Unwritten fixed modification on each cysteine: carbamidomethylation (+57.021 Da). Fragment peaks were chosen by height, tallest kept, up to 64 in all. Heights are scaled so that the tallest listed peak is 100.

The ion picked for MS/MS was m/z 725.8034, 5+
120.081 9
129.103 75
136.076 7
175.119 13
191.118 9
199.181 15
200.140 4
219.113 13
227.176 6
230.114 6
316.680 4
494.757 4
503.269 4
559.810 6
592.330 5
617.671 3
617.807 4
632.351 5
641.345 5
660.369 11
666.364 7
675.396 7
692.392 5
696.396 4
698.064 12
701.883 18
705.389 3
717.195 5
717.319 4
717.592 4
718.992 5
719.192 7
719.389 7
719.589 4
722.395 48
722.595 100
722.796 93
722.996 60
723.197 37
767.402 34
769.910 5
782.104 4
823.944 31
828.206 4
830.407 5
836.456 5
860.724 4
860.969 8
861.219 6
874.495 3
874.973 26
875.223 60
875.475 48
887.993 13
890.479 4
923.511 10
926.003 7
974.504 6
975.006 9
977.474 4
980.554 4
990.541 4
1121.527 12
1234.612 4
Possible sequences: {"KGMFRTVGQLYKEQLAKLMATLRNTNPNFVR": "90%"}
Formula: C161H266N48O43S2
Monoisotopic mass: 3623.9545 Da
Mass error: +7.2 ppm
Matched intensity: 56%
Bonds covered: 13 of 30
Protein: Myosin-9 (MYH9, P35579)
Location: 640-670
Protein's organism: Homo sapiens
Peak identities: 722.60 [precursor-NH3 5+ M+1]; 722.80 [precursor-NH3 5+ M+2]; 723.00 [precursor-NH3 5+ M+3]; 722.40 [precursor-NH3 5+]; 767.40 [y13 2+]; 823.94 [y14 2+]; 701.88 [y12 2+]; 887.99 [y15 2+]; 175.12 [y1]; 698.06 [b18 3+]; 660.37 [b17 3+]; 923.51 [y16 2+]; 120.08 [Imm-F]; 926.00 [b16 2+]; 666.36 [y11 2+]; 136.08 [Imm-Y]; 559.81 [b10 2+]; 641.35 [b11 2+]; 632.35 [y5]; 836.46 [y21 3+]; 592.33 [y15 3+]; 769.91 [b13 2+]; 316.68 [y5 2+]; 503.27 [b9 2+]; 696.40 [y18 3+]; 890.48 [b15 2+]; 494.76 [b9-NH3 2+]; 782.10 [y20 3+]; 705.39 [b12 2+]; 617.67 [b16 3+]

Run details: The biological material was derived from Homo sapiens. Sample conditions: strain: HUVEC; material: endothelial cell lysate immunoprecipitate; treatment: VEGF; time: 60 min; extract: control IP (mouse IgG); method: nanoLC-MS/MS Q Exactive, label-free DDA. Protease for the digest: trypsin. Frag. method: HCD.